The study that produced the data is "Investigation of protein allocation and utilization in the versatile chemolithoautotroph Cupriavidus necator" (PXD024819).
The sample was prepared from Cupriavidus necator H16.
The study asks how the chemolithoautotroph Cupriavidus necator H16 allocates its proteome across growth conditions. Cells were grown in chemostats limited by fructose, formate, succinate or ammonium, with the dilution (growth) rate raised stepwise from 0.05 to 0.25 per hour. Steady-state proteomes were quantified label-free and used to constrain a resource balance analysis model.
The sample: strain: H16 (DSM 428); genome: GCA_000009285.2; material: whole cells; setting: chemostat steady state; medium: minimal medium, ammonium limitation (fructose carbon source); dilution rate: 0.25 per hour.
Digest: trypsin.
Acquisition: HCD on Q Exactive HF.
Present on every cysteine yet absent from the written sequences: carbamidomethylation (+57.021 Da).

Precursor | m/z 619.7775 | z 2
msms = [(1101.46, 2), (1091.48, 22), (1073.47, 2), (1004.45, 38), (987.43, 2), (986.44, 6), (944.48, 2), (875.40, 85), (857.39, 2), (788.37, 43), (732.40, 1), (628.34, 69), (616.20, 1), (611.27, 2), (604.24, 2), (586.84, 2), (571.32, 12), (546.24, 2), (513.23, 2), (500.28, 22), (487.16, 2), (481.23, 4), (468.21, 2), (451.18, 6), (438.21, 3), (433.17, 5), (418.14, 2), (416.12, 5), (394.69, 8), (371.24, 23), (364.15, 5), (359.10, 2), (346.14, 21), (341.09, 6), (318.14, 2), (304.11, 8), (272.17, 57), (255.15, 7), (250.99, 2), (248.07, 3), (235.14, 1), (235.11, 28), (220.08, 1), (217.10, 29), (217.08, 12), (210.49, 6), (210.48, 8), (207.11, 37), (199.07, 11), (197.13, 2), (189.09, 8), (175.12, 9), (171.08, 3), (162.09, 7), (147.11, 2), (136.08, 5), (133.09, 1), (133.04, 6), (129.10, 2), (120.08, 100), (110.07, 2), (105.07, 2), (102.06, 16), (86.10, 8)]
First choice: FSESCGAEVPR
Match confidence: 99%
PTMs: only the fixed ones
Formula: C51H79N15O19S
Precursor mass error: +0.6 ppm
Explained intensity: 89%
Cleavages seen: 10 of 10
Taxon: Cupriavidus necator
Order taken from the database: none
Assignments:
* 120.08 = imm(F)
* 875.40 = y8
* 628.34 = y6
* 272.17 = y2
* 788.37 = y7
* 1004.45 = y9
* 207.11 = a2
* 217.10 = b2-H2O
* 235.11 = b2
* 371.24 = y3
* 500.28 = y4
* 1091.48 = y10
* 346.14 = b3-H2O
* 102.06 = imm(E)
* 571.32 = y5
* 217.08 = int(SE)
* 199.07 = int(SE-H2O)
* 175.12 = y1
* 394.69 = y7 2+
* 189.09 = int(SE-CO)
* 304.11 = int(SES)
* 255.15 = y2-NH3
* 986.44 = y9-H2O
* 133.04 = imm(C(cam))
* 451.18 = b4
* 433.17 = b4-H2O
* 364.15 = b3
* 438.21 = y8 2+
* 248.07 = int(SC)
* 197.13 = int(VP)
* 857.39 = y8-H2O
* 1073.47 = y10-H2O
* 987.43 = y9-NH3
* 546.24 = y10 2+
* 611.27 = precursor-NH3 2+
* 418.14 = int(CGAE)
* 220.08 = int(SC-CO)